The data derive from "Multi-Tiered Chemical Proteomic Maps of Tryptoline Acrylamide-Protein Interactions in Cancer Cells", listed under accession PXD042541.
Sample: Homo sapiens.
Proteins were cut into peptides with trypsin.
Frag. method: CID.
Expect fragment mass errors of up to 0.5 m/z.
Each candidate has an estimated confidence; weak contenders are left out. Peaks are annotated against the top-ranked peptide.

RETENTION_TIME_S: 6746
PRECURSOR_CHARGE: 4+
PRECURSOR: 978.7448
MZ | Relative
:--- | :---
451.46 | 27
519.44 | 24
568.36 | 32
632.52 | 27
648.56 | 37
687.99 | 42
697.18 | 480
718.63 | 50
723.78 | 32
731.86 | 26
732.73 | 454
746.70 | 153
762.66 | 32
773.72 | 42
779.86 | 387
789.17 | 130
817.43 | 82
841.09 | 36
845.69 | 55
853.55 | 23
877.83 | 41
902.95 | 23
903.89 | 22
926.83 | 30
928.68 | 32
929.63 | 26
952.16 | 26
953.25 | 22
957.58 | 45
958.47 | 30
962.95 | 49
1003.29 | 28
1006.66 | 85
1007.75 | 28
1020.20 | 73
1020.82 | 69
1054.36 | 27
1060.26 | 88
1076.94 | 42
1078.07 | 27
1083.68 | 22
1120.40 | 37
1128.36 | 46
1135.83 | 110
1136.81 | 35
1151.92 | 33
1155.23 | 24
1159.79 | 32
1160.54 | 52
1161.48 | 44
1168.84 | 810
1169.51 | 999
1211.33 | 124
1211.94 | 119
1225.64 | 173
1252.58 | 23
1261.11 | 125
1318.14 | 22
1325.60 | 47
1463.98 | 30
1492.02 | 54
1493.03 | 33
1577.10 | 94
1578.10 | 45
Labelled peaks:
- y18^2, 1168.84
- b9^2, 697.18
- b10^2, 732.73
- y18^3, 779.86
- y19^2, 1225.64
- y13^2, 746.70
- b11^2, 789.17
- y20^2, 1261.11
- b16^2, 1211.33
- b7, 1135.83
- b11, 1577.10
- b6, 1006.66
- y19^3, 817.43
- y15^2, 1020.20
- y13, 1492.02
- y14^2, 962.95
- y21^2, 1325.60
- b11+i, 1578.10
- y16^2, 1076.94
- y7, 773.72
- b5, 877.83
- y17^2, 1120.40
- b3, 648.56
- b7+i, 1136.81
- y10, 1151.92
- y13+i, 1493.03
- b4, 762.66
- b10, 1463.98
- b6+i, 1007.75
- b2, 519.44
What it could be:
1. [TMTpro]-TLENDEEQEALPSLDK[TMTpro]PGWYSQGNAVHLY - 0.99
Molecular formula: C162[13C]14H265N39[15N]4O57 | Monoisotopic mass: 3910.9511 Da | Precursor mass error: -0.2 ppm | Matched intensity: 64% | Backbone bonds with an ion: 17 of 28 | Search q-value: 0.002 | Organism: Homo sapiens | Termini: one end was not made by the enzyme | Order not shown by the fragments: T1-L2, P17-W19, Y20-Q22, G23-Y29